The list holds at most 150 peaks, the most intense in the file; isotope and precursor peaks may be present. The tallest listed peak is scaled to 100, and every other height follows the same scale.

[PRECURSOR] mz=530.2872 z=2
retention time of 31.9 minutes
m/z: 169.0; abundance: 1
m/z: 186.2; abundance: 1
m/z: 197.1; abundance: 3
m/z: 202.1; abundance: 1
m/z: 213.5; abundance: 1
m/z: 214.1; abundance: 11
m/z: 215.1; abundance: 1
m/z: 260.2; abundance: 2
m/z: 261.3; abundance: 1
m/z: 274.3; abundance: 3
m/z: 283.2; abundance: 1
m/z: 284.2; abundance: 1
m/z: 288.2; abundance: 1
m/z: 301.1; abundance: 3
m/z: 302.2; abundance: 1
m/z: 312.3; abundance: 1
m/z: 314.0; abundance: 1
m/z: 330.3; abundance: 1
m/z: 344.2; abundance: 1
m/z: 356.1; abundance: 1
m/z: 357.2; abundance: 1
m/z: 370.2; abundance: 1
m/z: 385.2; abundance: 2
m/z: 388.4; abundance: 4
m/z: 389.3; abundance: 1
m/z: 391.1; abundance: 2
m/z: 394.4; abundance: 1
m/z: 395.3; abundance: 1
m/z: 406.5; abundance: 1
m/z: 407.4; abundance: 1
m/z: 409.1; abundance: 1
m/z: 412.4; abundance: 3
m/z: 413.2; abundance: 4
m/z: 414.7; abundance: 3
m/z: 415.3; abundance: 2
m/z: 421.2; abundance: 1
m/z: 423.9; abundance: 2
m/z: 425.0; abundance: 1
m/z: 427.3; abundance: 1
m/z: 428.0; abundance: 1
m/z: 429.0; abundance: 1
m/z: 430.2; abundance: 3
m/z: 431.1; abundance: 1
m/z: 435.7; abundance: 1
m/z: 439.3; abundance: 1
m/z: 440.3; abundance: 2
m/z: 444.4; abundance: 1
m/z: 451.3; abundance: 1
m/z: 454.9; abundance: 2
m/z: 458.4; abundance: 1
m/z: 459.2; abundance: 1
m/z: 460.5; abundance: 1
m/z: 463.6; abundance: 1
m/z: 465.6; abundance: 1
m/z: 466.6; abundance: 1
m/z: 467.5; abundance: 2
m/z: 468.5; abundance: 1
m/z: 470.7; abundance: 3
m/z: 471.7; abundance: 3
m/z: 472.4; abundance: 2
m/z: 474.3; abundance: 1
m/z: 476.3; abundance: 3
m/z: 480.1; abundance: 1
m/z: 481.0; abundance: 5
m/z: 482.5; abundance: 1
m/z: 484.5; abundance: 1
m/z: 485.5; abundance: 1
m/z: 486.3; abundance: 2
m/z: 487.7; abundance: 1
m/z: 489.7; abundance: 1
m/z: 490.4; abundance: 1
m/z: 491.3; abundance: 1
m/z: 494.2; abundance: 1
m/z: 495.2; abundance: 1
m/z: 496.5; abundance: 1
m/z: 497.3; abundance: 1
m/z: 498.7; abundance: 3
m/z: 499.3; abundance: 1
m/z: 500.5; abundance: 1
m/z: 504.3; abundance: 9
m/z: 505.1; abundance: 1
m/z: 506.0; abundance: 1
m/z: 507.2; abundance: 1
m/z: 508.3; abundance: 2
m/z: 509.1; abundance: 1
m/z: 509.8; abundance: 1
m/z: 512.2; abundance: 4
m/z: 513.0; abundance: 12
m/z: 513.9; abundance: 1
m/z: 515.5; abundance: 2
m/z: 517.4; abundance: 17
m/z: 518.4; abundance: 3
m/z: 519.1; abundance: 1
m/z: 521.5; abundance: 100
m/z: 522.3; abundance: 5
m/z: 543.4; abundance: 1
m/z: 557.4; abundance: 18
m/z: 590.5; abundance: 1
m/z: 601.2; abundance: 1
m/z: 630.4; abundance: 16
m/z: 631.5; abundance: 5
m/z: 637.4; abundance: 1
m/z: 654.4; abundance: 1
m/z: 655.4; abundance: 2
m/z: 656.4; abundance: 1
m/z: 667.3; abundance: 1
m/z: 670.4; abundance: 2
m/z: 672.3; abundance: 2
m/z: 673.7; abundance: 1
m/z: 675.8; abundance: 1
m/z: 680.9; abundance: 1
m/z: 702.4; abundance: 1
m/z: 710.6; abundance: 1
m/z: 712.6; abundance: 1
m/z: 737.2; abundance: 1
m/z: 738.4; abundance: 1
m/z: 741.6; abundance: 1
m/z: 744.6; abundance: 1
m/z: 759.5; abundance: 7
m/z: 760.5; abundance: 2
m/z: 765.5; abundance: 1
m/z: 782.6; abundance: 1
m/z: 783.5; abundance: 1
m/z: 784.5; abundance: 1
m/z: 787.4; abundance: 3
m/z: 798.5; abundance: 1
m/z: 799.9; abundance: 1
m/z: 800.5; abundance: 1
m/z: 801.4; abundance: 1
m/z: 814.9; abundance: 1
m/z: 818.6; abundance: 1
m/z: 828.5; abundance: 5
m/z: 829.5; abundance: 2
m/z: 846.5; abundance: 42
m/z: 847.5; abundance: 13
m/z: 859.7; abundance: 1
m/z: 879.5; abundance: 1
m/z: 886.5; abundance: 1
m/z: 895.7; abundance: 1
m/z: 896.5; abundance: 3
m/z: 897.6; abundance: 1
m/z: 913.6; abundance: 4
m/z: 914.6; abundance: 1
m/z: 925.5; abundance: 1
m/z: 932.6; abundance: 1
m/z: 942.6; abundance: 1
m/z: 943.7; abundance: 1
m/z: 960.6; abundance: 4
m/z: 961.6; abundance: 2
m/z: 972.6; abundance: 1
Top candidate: VNSEIEQIK - 0.99
Modifications: none | Calculated mass: 1058.5608 Da | Precursor error: -0.9 ppm | Share of listed intensity explained: 60% | Cleavages seen: 7 of 8
Matched peaks: y3 at 388.4, y4 at 517.4, y5 at 630.4, y6 at 759.5, y7 at 846.5, y8 at 960.6, b2 at 214.1, b3 at 301.1, b4 at 430.2, b8 at 913.6, y7-H2O at 828.5, b2-NH3 at 197.1, b4-H2O at 412.4, b4-NH3 at 413.2, b8-NH3 at 896.5, parent-H2O 2+ at 521.5, y3 13C at 389.3, b4 13C at 431.1, y4 13C at 518.4, y5 13C at 631.5, y6 13C at 760.5, y7 13C at 847.5, b8-NH3 13C at 897.6, b8 13C at 914.6, y8 13C at 961.6

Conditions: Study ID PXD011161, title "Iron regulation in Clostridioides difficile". Sample from Clostridioides difficile 050-P50-2011. Sample conditions: material: cells (cytoplasmic proteome); genotype: wild type; treatment: high iron; dose: 15 µM iron; time: exponential growth phase; medium: Clostridium difficile minimal medium (CDMM). Proteins were cut into peptides with trypsin. These are CID spectra acquired on LTQ Orbitrap Elite. Fragment m/z values are accurate only to about 0.5.